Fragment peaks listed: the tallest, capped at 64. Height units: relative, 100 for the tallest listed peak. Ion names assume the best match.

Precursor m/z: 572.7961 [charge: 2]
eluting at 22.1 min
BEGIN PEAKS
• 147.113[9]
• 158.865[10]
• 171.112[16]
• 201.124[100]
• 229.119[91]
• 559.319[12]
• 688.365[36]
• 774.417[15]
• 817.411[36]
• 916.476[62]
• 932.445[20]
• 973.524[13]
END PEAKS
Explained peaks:
147.11 y1 +K
559.32 y5
688.37 y6 +E
817.41 y7 +E
916.48 y8 +V
229.12 b2 +VE
201.12 a2
ID: VEVEENGQLK
Reliability: secure
Modified residues: none
Molecular formula: C48H81N13O19
Mass error: +0.4 ppm
Share of listed intensity explained: 83%
Bonds covered: 5 of 9
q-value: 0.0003
Order not fixed by the main ion series: V1-E2, N6-L9

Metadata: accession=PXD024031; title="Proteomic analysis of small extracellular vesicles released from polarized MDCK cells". organism=Canis lupus familiaris. The protein sample was treated with trypsin for digestion. Mass spectrometer used: Q Exactive.